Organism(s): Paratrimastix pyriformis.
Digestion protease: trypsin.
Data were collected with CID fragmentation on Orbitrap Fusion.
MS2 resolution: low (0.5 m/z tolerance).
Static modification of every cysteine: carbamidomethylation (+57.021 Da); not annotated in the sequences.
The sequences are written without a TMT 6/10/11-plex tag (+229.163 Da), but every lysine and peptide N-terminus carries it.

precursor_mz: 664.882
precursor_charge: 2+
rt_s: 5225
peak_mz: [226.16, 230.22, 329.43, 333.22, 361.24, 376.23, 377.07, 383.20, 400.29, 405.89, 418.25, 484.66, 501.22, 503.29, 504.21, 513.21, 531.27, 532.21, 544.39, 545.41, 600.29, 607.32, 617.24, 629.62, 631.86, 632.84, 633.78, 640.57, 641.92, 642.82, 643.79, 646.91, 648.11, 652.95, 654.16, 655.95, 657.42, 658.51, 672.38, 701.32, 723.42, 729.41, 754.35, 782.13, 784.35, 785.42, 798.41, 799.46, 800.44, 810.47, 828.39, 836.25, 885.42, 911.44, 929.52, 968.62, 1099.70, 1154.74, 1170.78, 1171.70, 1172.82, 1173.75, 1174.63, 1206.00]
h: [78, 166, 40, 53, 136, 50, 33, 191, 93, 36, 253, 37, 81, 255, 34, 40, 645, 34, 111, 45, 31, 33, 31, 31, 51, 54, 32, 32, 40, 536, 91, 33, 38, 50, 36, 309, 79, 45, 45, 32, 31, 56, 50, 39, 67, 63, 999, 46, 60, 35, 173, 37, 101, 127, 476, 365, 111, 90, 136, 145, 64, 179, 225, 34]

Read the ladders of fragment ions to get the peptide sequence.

Precursor (2+) at m/z 664.882: neutral mass 1327.749 Da.

y series | from C-terminus | start H2O + H+ (19.018):
y 501.22: +482.20 = an unassigned stretch
y 798.41: +297.19 = possibly C(+57.02) + H
y 911.44: +113.03 = L/I
y 968.62: +57.18 = G
Step from the last y ion to MH+: 360.14 = M with the terminal +229.16

Stepping through the b ions from the N-terminus, beginning from a proton (1.007):
b1 361.24: +360.23 = M with the terminal +229.16
b2 418.25: +57.01 = G
b3 531.27: +113.02 = L/I
b5 729.41: +198.14 = possibly P + T, or V + V
b6 828.39: +98.98 = V
b7 929.52: +101.13 = T
b9 1154.74: +225.22 = possibly P + Q
How far from the last b ion to MH+ minus water? 156.01 = R

What the steps support is MGL{198.14}VT{225.22}R; they leave the rest open. Each L may be isoleucine.

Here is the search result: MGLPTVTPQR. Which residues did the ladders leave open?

198.14 Da is PT, whose residues add up to 198.100.
225.22 Da is PQ, whose residues add up to 225.111.
Its calculated mass is 1327.748 Da, and the precursor gives 1327.749.

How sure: 99%
Matched peaks:
* 333.22 = a1
* 361.24 = b1
* 383.20 = y3-NH3
* 400.29 = y3 or b2-H2O
* 418.25 = b2
* 501.22 = y4
* 503.29 = a3
* 513.21 = b3-H2O
* 531.27 = b3
* 532.21 = b3 isotope
* 655.95 = p-H2O++
* 729.41 = b5
* 798.41 = y7
* 799.46 = y7 isotope
* 800.44 = a6
* 810.47 = b6-H2O
* 828.39 = b6
* 911.44 = y8
* 929.52 = b7
* 968.62 = y9
* 1154.74 = b9